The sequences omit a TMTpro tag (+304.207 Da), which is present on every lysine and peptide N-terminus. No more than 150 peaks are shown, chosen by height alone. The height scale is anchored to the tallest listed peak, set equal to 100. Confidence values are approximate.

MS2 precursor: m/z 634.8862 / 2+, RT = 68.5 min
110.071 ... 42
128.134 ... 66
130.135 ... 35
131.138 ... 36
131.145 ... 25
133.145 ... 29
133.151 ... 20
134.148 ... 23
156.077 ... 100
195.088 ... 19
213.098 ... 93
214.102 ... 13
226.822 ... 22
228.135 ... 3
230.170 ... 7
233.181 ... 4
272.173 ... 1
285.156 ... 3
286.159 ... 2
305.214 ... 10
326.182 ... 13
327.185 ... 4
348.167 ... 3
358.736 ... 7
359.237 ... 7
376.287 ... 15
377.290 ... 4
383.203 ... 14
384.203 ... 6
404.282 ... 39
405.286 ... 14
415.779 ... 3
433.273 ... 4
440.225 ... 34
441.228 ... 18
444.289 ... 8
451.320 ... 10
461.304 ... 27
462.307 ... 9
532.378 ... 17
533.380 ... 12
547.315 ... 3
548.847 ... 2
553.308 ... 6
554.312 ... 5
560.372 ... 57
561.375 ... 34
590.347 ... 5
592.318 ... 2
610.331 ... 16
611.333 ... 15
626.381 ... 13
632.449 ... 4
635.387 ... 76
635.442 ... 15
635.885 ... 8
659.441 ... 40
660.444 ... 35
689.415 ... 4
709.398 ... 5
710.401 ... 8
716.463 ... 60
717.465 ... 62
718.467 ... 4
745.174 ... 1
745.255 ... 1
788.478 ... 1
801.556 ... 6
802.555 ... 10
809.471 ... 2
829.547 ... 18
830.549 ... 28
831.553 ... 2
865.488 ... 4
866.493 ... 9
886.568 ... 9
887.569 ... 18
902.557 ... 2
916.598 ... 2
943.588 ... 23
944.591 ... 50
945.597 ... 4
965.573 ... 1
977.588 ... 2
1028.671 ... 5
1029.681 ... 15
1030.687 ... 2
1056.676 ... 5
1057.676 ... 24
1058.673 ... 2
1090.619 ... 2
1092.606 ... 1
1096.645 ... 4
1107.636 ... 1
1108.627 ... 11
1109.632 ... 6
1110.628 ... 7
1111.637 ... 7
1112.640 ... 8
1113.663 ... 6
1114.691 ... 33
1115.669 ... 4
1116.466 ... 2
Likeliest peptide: VGVVGIGGLGH (prob. 99%)
Formula: C51[13C]7H98N14[15N]2O15 | Calculated monoisotopic mass: 1267.7573 Da | Bonds covered: 10 of 10 | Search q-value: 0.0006 | Observed mass: 1267.758 Da | Peptide ends: one end was not made by the enzyme | Residues the ladder does not order: none
Peak labels:
y1+: 156.077
y2+: 213.098
tag reporter: 128.134
b5+: 716.463
b3+: 560.372
imm H: 110.071
b4+: 659.441
b1+: 404.282
tag reporter: 131.138
tag reporter: 130.135
b4+ isotope: 660.444
b3+ isotope: 561.375
y5+: 440.225
tag reporter: 133.145
b2+: 461.304
tag reporter: 131.145
b8+: 943.588
tag reporter: 134.148
tag reporter: 133.151
y2-H2O+: 195.088
y5+ isotope: 441.228
b6+: 829.547
a3+: 532.378
y7+: 610.331
a1+: 376.287
y4+: 383.203
b1+ isotope: 405.286
y3+: 326.182
y2+ isotope: 214.102
a3+ isotope: 533.380
whole tag: 305.214
b2+ isotope: 462.307
b7+: 886.568
y4+ isotope: 384.203
y6+: 553.308
a6+: 801.556
a9+: 1028.671
y8+: 709.398
b9+: 1056.676
y10+: 865.488
y3+ isotope: 327.185
a1+ isotope: 377.290
internal-GIG: 228.135
internal-GIGG: 285.156

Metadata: Proteins were subjected to digestion with trypsin. Data were collected on Orbitrap Fusion Lumos.